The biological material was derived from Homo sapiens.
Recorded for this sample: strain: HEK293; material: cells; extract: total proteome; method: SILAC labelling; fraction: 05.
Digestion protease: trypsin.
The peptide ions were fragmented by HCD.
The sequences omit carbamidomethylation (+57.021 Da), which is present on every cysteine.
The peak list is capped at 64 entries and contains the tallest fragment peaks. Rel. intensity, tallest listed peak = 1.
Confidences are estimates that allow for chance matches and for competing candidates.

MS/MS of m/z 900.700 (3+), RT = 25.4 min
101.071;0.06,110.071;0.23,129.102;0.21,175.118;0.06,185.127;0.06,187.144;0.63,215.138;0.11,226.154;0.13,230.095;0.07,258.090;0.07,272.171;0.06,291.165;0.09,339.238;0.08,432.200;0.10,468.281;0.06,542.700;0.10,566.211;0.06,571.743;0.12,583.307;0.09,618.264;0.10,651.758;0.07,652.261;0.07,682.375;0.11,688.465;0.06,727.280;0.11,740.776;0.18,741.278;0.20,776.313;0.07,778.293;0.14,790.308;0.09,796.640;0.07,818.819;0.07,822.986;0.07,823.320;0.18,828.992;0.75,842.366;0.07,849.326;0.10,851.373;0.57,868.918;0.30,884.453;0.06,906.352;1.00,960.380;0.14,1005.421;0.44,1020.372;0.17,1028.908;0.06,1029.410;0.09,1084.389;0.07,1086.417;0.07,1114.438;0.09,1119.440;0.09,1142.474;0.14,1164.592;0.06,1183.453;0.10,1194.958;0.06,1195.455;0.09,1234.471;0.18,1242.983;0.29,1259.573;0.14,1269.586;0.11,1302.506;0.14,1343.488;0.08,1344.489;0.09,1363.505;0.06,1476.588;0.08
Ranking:
1. TLPCGNHTCEQVCHVGACGECPR at M+1 (85%)
Modified residues: only the fixed ones; Formula: C105H167N37O37S5; Intensity explained: 56%; Protein: NF-X1-type zinc finger protein NFXL1 (NFXL1, Q6ZNB6); Position in protein: 368-390; Species: Homo sapiens; Order taken from the database: T1-L2, G5-N6, T8-V12, G19-E20
Fragment matches:
175.118 y1 +R
272.171 y2 +P
432.200 y3 +C
618.264 y5 +GE
778.293 y6 +C
849.326 y7 +A
906.352 y8 +G
1005.421 y9 +V
1142.474 y10 +H
571.743 y10^2
1302.506 y11 +C
651.758 y11^2
960.380 y16^2
1028.908 y17^2 +H
1114.438 y19^2 +GN
796.640 y20^3 +C
1242.983 y21^2 +P
828.992 y21^3
215.138 b2 +TL
1234.471 y21-17^2
187.144 a2
230.095 internal-PC-28
258.090 internal-PC
566.211 internal-PCGNH
101.071 immonium Q
110.071 immonium H
652.261 y11^2 iso1
1029.410 y17^2 iso1